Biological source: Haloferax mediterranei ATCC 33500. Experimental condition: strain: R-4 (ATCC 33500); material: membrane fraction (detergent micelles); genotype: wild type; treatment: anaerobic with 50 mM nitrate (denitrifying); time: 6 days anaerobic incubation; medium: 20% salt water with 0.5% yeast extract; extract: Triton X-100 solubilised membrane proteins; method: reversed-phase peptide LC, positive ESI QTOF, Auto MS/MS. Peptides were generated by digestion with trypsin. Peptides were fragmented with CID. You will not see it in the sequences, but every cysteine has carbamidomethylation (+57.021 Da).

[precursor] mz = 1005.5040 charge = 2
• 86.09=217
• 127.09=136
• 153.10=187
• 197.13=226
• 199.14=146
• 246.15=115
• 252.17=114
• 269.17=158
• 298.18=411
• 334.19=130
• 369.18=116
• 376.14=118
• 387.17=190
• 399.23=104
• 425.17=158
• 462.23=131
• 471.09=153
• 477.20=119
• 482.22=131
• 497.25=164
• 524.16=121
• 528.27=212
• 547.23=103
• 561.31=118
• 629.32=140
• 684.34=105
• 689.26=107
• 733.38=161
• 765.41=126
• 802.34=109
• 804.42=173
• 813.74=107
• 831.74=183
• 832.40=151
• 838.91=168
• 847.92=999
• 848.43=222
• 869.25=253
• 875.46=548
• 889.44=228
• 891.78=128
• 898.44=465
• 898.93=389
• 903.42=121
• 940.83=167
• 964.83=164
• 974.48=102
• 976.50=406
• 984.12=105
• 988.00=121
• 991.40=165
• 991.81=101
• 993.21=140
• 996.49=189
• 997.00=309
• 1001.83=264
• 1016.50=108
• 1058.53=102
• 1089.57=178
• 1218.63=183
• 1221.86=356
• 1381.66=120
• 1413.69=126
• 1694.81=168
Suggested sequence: LTTPDTYELTAATAVESAR
Est. probability: 0.99
Calculated mass: 2008.9953 Da; Precursor mass error: -0.9 ppm; Matched intensity: 49%; Cleavages seen: 12 of 18; Order not fixed by the main ion series: L1-T2, P4-D5, T13-A14, E16-R19
Annotation: imm(L/I) at 86.09, b2-H2O+ at 197.13, b3-H2O+ at 298.18, y4+ at 462.23, int. PDTY at 477.20, b5+ at 528.27, y5+ at 561.31, b6+ at 629.32, y7+ at 733.38, y8+ at 804.42, y16-H2O++ at 838.91, y16++ at 847.92, y9+ at 875.46, y17-H2O++ at 889.44, y17++ at 898.44, b8-H2O+ at 903.42, y10+ at 976.50, precursor-H2O++ at 996.49, precursor-NH3++ at 997.00, b9-H2O+ at 1016.50, y11+ at 1089.57, y12+ at 1218.63, y16+ at 1694.81